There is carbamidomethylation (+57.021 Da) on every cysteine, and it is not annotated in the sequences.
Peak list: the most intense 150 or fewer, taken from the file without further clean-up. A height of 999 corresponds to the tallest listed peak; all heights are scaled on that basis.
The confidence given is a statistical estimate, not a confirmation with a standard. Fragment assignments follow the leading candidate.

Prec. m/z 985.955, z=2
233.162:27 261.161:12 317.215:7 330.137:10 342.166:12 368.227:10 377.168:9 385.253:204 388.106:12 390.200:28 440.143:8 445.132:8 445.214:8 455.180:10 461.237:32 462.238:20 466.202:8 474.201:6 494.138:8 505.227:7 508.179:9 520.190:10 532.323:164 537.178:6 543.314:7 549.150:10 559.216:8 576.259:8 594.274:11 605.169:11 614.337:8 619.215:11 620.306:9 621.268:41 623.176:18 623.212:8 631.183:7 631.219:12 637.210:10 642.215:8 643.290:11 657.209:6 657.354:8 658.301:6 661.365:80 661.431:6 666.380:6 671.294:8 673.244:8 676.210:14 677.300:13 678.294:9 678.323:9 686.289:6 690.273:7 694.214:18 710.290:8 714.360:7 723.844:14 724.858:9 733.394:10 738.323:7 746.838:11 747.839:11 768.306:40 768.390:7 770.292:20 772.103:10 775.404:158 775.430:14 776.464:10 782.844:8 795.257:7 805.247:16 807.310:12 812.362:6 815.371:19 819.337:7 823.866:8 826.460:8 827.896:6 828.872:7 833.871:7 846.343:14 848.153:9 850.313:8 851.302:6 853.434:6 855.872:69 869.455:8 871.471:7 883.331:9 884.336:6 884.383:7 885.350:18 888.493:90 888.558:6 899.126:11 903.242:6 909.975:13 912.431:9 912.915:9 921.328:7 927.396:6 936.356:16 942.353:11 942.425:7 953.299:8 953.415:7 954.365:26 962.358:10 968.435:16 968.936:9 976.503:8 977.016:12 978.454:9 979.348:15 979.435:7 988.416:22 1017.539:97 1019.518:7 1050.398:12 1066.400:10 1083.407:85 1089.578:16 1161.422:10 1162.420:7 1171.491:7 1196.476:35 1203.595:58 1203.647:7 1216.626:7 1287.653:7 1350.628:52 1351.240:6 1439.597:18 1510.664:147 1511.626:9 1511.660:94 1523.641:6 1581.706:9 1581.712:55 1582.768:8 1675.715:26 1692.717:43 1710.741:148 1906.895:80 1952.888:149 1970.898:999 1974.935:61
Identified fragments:
  385.253 y3
  532.323 y4
  661.365 y5
  775.404 y6
  888.493 y7
  1017.539 y8
  1203.595 y10
  1350.628 y11
  1510.664 y12
  1581.712 y13
  1710.741 y14
  855.872 y14++
  912.431 y15++
  261.161 b2
  390.200 b3
  461.237 b4
  621.268 b5
  768.306 b6
  883.331 b7
  954.365 b8
  1083.407 b9
  1196.476 b10
  1439.597 b12
  368.227 y3-NH3
  871.471 y7-NH3
  746.838 y12-H2O++
  782.844 y13-NH3++
  1692.717 y14-H2O
  936.356 b8-H2O
  233.162 a2
  1970.898 precursor
  474.201 int IEAC
  494.138 int ACM(+15.99)D
  462.238 b4 isotope
  884.336 b7 isotope
  1511.660 y12 isotope
Ranked matches:
  FIEACM(+15.99)DAELNEFPLR | 99%
Matched intensity: 68%
Cleavages seen: 13 of 15
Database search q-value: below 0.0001
Measured neutral mass: 1969.895 Da
Stretches of unproven order: P14-R16

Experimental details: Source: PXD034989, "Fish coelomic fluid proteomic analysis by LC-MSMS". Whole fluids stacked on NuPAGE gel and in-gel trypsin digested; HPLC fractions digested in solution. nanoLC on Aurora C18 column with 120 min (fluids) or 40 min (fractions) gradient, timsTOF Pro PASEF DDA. The enzyme used for digestion was trypsin. The instrument was timsTOF Pro.